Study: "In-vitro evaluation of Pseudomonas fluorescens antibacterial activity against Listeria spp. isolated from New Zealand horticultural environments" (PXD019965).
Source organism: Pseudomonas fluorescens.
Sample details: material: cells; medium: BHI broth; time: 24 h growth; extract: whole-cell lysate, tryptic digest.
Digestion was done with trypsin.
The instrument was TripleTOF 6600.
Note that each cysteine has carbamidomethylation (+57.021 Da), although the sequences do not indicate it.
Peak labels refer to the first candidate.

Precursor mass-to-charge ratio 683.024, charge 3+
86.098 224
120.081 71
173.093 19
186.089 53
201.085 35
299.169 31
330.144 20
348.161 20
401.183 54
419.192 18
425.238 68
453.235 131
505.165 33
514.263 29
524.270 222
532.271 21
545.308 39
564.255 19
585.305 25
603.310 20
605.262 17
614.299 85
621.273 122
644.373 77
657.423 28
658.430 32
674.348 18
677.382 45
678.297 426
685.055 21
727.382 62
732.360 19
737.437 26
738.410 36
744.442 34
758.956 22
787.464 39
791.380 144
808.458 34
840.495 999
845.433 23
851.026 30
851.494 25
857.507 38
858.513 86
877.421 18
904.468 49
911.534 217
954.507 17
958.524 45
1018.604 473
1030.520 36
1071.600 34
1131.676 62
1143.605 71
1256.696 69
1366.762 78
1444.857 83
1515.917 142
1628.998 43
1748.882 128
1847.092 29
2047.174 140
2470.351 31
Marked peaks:
564.255  y6
621.273  y7 +G
678.297  y8 +G
791.380  y9 +I
904.468  y10 +I
1748.882  y18
186.089  b2 +AN
299.169  b3 +I
1030.520  b10
1143.605  b11 +I
1256.696  b12 +I
614.299  y8-CH4SO
727.382  y9-CH4SO
86.098  Imm-L/I
120.081  Imm-F
Rank 1: ANIPTISFDAIIIGGGGAGM[Oxidation]R
Reliability: strong
Elemental formula: C89H147N25O28S
Calculated mass: 2046.0568 Da
Backbone bonds with an ion: 8 of 20
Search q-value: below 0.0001
Measured neutral mass: 2046.050 Da